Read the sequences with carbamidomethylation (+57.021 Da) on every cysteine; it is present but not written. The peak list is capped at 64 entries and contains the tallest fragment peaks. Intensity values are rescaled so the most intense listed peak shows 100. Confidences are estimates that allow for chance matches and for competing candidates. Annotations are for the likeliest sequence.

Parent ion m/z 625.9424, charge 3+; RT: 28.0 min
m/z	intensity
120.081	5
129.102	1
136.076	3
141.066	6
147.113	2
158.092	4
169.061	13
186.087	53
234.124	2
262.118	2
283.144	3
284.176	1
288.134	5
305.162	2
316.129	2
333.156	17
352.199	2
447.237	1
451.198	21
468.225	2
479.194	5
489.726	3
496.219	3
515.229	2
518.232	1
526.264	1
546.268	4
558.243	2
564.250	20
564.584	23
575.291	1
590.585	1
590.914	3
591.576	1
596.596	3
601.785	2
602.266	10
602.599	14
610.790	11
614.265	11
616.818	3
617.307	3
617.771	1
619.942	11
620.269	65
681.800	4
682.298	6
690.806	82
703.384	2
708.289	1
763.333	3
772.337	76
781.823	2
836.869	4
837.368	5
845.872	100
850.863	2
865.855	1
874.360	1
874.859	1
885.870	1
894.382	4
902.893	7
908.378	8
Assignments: 147.113: y1, 447.237: y3, 575.291: y4, 703.384: y5, 352.199: y5^2, 489.726: y7^2, 546.268: y8^2, 610.790: y9^2, 690.806: y10^2, 772.337: y11^2, 515.229: y11^3, 845.872: y12^2, 564.250: y12^3, 902.893: y13^2, 602.266: y13^3, 186.087: b2, 333.156: b3, 496.219: b4, 129.102: y1-18, 601.785: y9-18^2, 681.800: y10-18^2, 682.298: y10-17^2, 763.333: y11-18^2, 836.869: y12-18^2, 894.382: y13-17^2, 169.061: b2-17, 316.129: b3-17, 479.194: b4-17, 158.092: a2, 305.162: a3, 468.225: a4, 619.942: p-18^3, 620.269: p-17^3, 234.124: internal NF-28, 262.118: internal NF, 120.081: Imm-F, 136.076: Imm-Y, 564.584: y12^3 M+1, 602.599: y13^3 M+1, 837.368: y12-18^2 M+1
Interpretation: ANFYCELCDKQYHK
Est. probability: 0.99
Next best: n/a
Chemical formula: C82H118N22O25S2; Calculated monoisotopic mass: 1874.8080 Da; Precursor mass error: -1.4 ppm; Bonds covered: 11 of 13; Precursor neutral mass: 1874.805 Da

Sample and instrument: The sample: run type: standard. Ions fragmented via HCD. Sample: chemically synthesised peptides.